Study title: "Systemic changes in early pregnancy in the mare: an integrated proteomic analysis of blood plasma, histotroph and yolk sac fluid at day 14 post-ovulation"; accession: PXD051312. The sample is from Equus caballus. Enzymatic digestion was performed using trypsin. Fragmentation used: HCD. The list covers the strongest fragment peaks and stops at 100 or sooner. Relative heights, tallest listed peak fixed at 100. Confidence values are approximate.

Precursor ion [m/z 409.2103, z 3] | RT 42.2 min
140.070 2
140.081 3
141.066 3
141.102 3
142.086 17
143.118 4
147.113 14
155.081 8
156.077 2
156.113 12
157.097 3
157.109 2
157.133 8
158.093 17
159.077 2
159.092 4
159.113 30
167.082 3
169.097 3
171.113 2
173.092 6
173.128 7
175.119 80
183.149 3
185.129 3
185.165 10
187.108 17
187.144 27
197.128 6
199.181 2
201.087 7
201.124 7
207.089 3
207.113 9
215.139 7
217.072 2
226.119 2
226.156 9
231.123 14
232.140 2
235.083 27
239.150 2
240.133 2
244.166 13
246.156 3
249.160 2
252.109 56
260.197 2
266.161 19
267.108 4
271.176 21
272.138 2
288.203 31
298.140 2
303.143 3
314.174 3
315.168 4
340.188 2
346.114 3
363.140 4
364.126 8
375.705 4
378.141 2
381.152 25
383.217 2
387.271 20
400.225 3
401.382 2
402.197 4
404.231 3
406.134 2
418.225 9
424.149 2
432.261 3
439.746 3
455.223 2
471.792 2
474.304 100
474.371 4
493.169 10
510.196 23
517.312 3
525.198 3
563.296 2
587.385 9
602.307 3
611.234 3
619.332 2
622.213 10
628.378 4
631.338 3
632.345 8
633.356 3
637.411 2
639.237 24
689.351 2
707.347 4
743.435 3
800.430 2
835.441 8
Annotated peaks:
y1	175.119
y2	288.203
y3	387.271
y4	474.304
y5	587.385
b2	252.109
b3	381.152
b4	510.196
b5	639.237
y1-H2O	157.109
y1-NH3	158.093
y2-NH3	271.176
b2-NH3	235.083
b3-H2O	363.140
b3-NH3	364.126
b4-NH3	493.169
b5-NH3	622.213
int. SV-CO	159.113
int. SV-H2O	169.097
int. IS-CO	173.128
int. SV	187.108
int. IS	201.124
int. HE	267.108
Best hit: NHEEEISVLR, probability 0.99
PTMs: none; Molecular formula: C51H84N16O19; Theoretical neutral mass: 1224.6099 Da; Bond coverage: 8 of 9; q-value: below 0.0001; Protein match: Keratin, type I cytoskeletal 19 (A0A3Q2L5E0); Position in protein: 217-226